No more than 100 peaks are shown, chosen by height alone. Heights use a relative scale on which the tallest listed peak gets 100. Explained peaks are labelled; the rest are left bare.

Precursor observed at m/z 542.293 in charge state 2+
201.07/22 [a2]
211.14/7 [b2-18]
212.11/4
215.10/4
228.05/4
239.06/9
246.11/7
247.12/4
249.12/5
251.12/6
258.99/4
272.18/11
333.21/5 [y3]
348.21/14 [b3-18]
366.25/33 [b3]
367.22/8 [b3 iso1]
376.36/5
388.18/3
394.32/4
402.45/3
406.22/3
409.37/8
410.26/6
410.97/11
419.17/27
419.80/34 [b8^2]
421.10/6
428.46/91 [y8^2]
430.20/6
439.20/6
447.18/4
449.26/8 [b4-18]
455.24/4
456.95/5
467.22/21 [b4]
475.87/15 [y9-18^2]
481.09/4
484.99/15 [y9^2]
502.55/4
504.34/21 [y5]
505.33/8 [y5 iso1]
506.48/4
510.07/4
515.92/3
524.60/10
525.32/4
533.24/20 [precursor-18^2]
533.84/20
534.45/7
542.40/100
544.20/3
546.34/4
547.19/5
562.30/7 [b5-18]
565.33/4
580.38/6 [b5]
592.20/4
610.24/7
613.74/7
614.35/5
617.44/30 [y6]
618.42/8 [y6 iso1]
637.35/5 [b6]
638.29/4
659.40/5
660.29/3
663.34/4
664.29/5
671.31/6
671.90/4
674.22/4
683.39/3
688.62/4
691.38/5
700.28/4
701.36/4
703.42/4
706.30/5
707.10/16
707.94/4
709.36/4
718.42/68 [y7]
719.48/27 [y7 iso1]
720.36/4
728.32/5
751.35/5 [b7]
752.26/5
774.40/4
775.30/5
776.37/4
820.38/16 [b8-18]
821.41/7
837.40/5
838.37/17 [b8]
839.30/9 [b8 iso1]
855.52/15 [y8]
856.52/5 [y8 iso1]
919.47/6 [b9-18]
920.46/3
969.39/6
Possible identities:
- DLHTIGNSVK | 99%
PTMs: none
Elemental formula: C46H78N14O16
Theoretical neutral mass: 1082.5720 Da
Intensity explained: 53%
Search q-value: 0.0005
Measured neutral mass: 1082.571 Da

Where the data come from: organism=Arabidopsis thaliana. The sample: genotype: DCS5 overexpression (YFP tag); treatment: immunoprecipitation bait DCS5 (YFP tag). Cleaved with trypsin. Which instrument and fragmentation? Orbitrap Fusion and HCD. Fragment m/z values are accurate only to about 0.5.